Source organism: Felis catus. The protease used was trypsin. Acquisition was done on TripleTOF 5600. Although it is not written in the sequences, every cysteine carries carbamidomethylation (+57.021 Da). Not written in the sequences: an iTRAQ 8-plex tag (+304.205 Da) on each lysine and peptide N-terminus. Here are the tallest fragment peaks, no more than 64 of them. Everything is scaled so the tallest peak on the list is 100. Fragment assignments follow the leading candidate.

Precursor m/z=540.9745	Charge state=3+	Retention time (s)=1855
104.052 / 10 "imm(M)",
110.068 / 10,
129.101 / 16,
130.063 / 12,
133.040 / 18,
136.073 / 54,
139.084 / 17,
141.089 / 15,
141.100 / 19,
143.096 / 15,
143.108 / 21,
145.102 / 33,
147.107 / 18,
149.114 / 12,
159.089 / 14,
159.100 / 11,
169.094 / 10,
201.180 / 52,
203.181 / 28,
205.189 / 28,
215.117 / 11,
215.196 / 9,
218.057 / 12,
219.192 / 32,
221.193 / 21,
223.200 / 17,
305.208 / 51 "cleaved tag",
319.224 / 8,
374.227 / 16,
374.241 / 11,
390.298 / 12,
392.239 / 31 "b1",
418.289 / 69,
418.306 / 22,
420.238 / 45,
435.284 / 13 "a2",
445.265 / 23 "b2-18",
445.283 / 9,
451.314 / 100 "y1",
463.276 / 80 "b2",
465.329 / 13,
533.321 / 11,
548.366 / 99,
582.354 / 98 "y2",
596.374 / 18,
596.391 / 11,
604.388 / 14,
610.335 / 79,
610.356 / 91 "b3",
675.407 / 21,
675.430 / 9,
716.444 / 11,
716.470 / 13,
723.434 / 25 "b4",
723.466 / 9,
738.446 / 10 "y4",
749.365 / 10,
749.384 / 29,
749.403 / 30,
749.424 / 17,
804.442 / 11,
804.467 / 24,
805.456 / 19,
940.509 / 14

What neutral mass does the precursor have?
Computed: 1619.902 Da. Method: (m/z − 1.00728) × 3.

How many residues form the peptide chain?
Length: 9 residues.

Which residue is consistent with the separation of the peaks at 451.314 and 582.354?
The gap amounts to 131.040; the matching residue is methionine (M) at residue mass 131.040.

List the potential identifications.
SAFLCGVMK, very strong, 99%

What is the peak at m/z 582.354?
Peak at m/z 582.354, assigned y2: the last 2 residues (MK), charge 1+.

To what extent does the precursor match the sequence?
The theoretical value, m/z 540.9736, yields a relative error of +1.7 ppm.